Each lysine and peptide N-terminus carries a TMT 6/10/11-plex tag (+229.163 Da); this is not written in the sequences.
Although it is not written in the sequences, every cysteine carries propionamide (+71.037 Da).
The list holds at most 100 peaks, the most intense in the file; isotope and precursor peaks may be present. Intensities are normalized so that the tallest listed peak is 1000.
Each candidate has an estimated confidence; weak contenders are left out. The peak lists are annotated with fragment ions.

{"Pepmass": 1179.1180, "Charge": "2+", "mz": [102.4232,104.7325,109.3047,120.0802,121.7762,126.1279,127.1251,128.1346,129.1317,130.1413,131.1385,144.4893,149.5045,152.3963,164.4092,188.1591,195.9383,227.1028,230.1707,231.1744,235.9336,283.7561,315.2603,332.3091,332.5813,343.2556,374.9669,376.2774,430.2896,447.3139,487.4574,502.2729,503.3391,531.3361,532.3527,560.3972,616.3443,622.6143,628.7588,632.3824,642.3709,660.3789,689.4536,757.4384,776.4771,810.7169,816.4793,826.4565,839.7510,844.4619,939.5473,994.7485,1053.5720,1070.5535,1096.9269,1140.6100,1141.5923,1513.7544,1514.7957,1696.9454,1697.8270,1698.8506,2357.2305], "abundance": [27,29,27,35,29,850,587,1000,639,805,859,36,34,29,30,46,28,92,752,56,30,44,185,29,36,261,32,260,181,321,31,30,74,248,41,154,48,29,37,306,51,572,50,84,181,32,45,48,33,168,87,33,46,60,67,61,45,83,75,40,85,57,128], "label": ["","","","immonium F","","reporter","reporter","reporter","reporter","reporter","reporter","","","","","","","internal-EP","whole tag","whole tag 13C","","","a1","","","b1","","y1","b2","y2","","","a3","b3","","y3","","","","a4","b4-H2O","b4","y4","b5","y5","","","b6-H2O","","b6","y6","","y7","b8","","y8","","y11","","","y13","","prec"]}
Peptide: LSTEPSPEFSNYSEIAK
Estimated confidence: 99%
Molecular formula: C100[13C]8H167N21[15N]2O35 | Monoisotopic mass: 2356.2204 Da | Matched intensity: 89% | Protein match: Reticulon-4 (Rtn4, Q99P72) | Observed mass: 2356.221 Da | Residues whose order the peaks leave open: P7-E8

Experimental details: The sample was obtained from Mus musculus. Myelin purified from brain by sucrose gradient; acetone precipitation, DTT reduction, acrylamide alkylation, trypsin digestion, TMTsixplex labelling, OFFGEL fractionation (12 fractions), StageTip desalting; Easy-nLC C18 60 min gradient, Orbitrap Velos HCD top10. Sample details: material: brain myelin; mixed conditions: wild type and FA2H knockout at 6, 13 and 17 months. Enzyme: trypsin. Instrument = LTQ Orbitrap Velos. These are deconvoluted peaks, so an ion of higher charge, the precursor included, can appear at its 1+ m/z.